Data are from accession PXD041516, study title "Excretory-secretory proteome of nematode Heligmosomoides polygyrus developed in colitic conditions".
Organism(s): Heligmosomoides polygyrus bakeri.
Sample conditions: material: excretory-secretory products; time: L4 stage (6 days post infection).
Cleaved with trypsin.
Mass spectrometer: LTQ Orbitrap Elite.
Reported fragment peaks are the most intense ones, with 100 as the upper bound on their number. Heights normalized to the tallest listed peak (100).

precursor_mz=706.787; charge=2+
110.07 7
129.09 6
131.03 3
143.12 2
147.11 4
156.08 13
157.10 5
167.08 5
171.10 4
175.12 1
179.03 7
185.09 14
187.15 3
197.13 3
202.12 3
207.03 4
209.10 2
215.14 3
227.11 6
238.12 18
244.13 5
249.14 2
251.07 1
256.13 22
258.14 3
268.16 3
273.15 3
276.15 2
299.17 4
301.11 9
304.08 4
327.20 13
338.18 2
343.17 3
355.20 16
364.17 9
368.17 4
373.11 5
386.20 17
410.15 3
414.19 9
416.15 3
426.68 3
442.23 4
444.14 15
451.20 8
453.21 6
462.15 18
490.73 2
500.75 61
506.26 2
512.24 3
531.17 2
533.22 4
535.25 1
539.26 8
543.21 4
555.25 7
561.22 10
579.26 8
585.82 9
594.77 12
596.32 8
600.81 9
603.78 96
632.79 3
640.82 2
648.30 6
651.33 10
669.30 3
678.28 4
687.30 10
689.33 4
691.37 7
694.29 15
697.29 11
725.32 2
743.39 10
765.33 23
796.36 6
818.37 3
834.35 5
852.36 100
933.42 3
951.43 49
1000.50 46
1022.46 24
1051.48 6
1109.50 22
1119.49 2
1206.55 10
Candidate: GC(+45.99)PSAVSADQSHAH
P(correct): 99%
Formula: C55H85N19O21S2
Intensity explained: 60%
Cleavages seen: 12 of 13
Protein: Venom allergen/ancylostoma secreted protein-like 6 (G4XWX3)
Position in protein: 89-102
Measured neutral mass: 1411.559 Da
Peptide ends: one end was not made by the enzyme
Explained peaks: {"y1": 156.08, "y2": 227.11, "y3": 364.17, "y4": 451.20, "y5": 579.26, "y6": 694.29, "y7": 765.33, "y8": 852.36, "y8²⁺": 426.68, "y9": 951.43, "y10": 1022.46, "y11": 1109.50, "y11²⁺": 555.25, "y12": 1206.55, "y12²⁺": 603.78, "b2": 207.03, "b3": 304.08, "b5": 462.15, "b6": 561.22, "y2-H2O": 209.10, "y8-H2O": 834.35, "y9-H2O": 933.42, "y12-H2O²⁺": 594.77, "b5-H2O": 444.14, "a2": 179.03, "int PS-CO": 157.10, "int PS-H2O": 167.08, "int PS": 185.09, "int PSA-H2O": 238.12, "int PSA": 256.13, "int SAV": 258.14, "int PSAV": 355.20, "int PSAVS": 442.23, "Imm-H": 110.07}